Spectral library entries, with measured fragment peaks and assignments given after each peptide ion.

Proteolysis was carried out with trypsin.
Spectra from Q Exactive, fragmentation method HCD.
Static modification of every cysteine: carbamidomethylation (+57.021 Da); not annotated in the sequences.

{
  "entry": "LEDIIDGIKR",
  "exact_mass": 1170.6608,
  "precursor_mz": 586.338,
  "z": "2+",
  "mz": [237.135, 209.140, 332.209, 110.072, 358.161, 701.430, 929.546, 350.219, 178.053, 421.260, 588.348, 210.026, 215.139, 136.076, 473.317, 175.119, 208.046, 213.160, 243.135, 568.324, 618.266, 814.511, 1058.579, 138.067, 120.081, 474.328, 136.140, 185.165, 412.391, 164.118, 443.251, 329.899, 471.239, 246.077, 309.318, 825.460, 104.546, 303.415, 145.783, 126.925, 299.142],
  "intensity": [999, 789, 469, 321, 271, 268, 245, 237, 189, 189, 185, 178, 167, 160, 142, 114, 113, 86, 83, 67, 67, 65, 59, 56, 53, 52, 51, 51, 48, 46, 45, 44, 44, 43, 43, 42, 42, 40, 39, 37, 37],
  "label": ["", "", "", "", "b3", "y6", "y8", "", "", "", "y5", "", "a2", "", "y4", "y1", "", "", "b2", "", "", "y7", "y9", "", "", "", "", "", "", "", "a4", "", "b4", "", "", "", "", "", "", "", ""]
}
Confidence: near certain

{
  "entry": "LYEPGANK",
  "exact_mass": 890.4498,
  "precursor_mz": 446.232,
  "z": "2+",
  "mz": [486.268, 249.160, 136.076, 178.053, 597.299, 210.025, 277.155, 160.042, 129.102, 615.310, 226.119, 389.213, 261.156, 360.028, 234.023, 778.370, 340.162, 147.113, 115.022, 293.113, 468.258, 341.143, 469.247, 358.171, 309.156, 244.095, 251.052, 209.093, 244.127, 410.880, 337.151, 332.193, 155.081, 359.029, 155.118, 238.118, 588.311, 265.118, 260.197, 130.086, 243.637, 173.129, 406.171, 243.143, 580.275, 142.032, 243.109, 102.055, 491.256, 129.066, 597.406, 199.107, 143.016, 216.098, 357.177, 342.019, 203.121, 110.072, 181.097, 742.348, 312.164, 266.114, 570.301, 338.149],
  "intensity": [999, 986, 977, 529, 382, 313, 285, 198, 195, 181, 177, 171, 161, 143, 142, 142, 115, 97, 87, 87, 85, 82, 81, 81, 80, 78, 76, 72, 65, 60, 60, 56, 55, 53, 48, 45, 44, 43, 38, 37, 36, 35, 35, 32, 32, 31, 27, 26, 25, 24, 23, 23, 23, 23, 22, 21, 21, 21, 20, 19, 19, 18, 18, 17],
  "label": ["y5", "a2", "Imm-Y", "", "y6-H2O", "", "b2", "", "y1-H2O", "y6", "internal PGA", "y4", "y2", "", "", "y7", "internal PGAN", "y1", "", "internal YE", "", "", "", "", "", "", "", "", "y2-NH3", "", "", "y3", "internal PG", "", "", "", "", "internal YE-CO", "", "y1-NH3", "y5++", "", "", "", "", "", "internal GAN", "Imm-E", "", "internal GA", "", "", "", "", "", "", "", "", "", "", "", "", "", ""]
}
Confidence: near certain